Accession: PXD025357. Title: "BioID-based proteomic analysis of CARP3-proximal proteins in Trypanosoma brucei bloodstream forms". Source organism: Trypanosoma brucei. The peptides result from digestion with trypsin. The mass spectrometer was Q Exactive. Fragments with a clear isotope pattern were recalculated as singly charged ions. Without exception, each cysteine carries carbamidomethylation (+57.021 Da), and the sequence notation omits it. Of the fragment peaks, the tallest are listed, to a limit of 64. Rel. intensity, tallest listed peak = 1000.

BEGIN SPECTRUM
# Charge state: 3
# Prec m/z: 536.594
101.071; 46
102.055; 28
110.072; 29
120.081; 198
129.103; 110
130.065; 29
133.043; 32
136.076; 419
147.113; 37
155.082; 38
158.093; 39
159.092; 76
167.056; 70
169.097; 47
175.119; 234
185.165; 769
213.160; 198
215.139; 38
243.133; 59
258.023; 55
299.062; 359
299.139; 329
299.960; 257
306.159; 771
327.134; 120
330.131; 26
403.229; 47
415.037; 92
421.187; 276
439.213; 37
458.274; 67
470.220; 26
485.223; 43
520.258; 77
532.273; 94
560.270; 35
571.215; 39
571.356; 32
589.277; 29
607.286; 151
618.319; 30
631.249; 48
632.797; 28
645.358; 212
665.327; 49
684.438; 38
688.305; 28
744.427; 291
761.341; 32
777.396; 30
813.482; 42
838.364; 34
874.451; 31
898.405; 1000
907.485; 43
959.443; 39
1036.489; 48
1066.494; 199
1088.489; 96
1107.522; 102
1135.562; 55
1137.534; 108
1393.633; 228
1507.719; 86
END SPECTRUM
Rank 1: no reliable match
Measured neutral mass: 1606.760 Da